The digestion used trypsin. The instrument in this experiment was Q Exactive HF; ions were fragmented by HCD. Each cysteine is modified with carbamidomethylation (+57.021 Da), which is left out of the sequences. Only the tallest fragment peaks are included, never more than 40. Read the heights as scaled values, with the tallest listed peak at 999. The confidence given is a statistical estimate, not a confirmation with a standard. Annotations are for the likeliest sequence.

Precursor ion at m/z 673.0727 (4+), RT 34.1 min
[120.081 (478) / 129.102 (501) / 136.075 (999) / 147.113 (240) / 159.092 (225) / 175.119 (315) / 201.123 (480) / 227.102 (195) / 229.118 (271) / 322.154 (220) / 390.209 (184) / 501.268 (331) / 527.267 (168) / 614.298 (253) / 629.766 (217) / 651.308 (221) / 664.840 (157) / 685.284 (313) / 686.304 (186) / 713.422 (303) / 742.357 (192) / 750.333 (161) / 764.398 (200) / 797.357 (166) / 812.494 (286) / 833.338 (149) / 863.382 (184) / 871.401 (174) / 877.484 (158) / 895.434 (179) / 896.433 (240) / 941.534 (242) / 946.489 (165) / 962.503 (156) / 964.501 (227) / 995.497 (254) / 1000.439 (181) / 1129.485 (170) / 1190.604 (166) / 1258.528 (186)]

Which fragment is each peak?
- 175.119: y1
- 201.123: a2
- 227.102: internal-PE
- 229.118: b2
- 390.209: y3
- 527.267: y4
- 614.298: y5
- 629.766: y10++
- 651.308: b6
- 685.284: y11-NH3++
- 742.357: y6
- 750.333: y12++
- 764.398: b7
- 863.382: y14++
- 871.401: y7
- 877.484: b8
- 946.489: b9-H2O
- 964.501: b9
- 1000.439: y8
- 1129.485: y9
- 1190.604: b11
- 1258.528: y10

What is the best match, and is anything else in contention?
VEDGLHIISPELQEEEEQSHSQR
How sure: high, 99%
Runners-up: none in contention

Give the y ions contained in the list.
y1, y3, y4, y5, y6, y7, y8, y9, y10, y12 and y14.

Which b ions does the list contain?
b2, b6, b7, b8, b9 and b11.